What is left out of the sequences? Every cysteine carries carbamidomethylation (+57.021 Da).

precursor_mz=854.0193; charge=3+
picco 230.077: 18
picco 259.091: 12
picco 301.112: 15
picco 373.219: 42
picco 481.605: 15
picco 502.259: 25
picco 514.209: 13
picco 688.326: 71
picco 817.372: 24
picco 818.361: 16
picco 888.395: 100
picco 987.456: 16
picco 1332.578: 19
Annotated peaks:
| m/z | ion |
|---|---|
| 373.219 | y3 |
| 502.259 | y4 |
| 688.326 | y6 |
| 817.372 | y7 |
| 888.395 | y8 |
| 987.456 | y9 |
| 1332.578 | y12 |
| 230.077 | b2 |
| 301.112 | b3 |
| 259.091 | int(EE) |
| 514.209 | int(PASEE) |
Leading candidate: DNAEEEGEGEPASEEVAEGEEPTR (90%)
Modifications: none | Theoretical neutral mass: 2559.0369 Da | Mass error: -0.3 ppm | Intensity explained: 92% | Bonds covered: 9 of 23 | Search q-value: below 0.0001 | Source protein: GTPase Der (der, Q9HXJ8) | Location: 165-188 | Protein's organism: Pseudomonas aeruginosa

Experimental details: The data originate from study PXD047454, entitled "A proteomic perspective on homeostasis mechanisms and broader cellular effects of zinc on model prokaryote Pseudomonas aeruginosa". Derived from Pseudomonas aeruginosa PAO1. Sample details: material: cells; medium: M9 minimal medium; time: 16 h (mid-log phase). Digestion protease: trypsin. Instrument = Q Exactive.